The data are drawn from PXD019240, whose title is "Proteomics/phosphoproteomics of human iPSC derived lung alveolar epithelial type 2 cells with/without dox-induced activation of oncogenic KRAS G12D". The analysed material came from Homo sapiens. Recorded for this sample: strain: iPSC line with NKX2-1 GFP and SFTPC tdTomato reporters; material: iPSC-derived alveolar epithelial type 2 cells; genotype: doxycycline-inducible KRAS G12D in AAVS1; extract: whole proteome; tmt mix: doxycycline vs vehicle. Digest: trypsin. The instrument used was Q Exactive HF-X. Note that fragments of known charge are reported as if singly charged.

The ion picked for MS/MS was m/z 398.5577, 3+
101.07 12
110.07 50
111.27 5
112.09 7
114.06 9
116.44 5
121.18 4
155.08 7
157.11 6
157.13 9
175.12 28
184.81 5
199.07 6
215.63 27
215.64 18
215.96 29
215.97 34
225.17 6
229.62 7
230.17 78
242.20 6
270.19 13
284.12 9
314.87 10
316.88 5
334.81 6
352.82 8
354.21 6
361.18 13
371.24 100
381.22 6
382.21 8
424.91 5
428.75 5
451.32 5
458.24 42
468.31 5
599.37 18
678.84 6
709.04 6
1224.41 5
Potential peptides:
1. (+42.01)-AQK(+229.16)HPGER (confidence 0.98)
PTMs: acetylation on the N-terminus and a TMT 6/10/11-plex tag on K3
Explained intensity: 44%
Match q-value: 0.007
Source protein: DnaJ homolog subfamily C member 14 (DNAJC14, Q6Y2X3)
Precursor neutral mass: 1192.651 Da
Order not fixed by the main ion series: Q2-K3, G6-E7
Labelled peaks:
101.07 12 immonium Q
110.07 50 immonium H
111.27 5 ?
112.09 7 immonium R-NH3
114.06 9 b(1)+
116.44 5 ?
121.18 4 ?
155.08 7 ?
157.11 6 y(1)-H2O+
157.13 9 ?
175.12 28 y(1)+
184.81 5 ?
199.07 6 ?
215.63 27 ?
215.64 18 ?
215.96 29 ?
215.97 34 ?
225.17 6 ?
229.62 7 y(4)++
230.17 78 whole tag
242.20 6 ?
270.19 13 ?
284.12 9 int(PGE)
314.87 10 ?
316.88 5 ?
334.81 6 ?
352.82 8 ?
354.21 6 ?
361.18 13 y(3)+
371.24 100 ?
381.22 6 ?
382.21 8 ?
424.91 5 ?
428.75 5 ?
451.32 5 ?
458.24 42 y(4)+
468.31 5 ?
599.37 18 b(3)+
678.84 6 ?
709.04 6 ?
1224.41 5 ?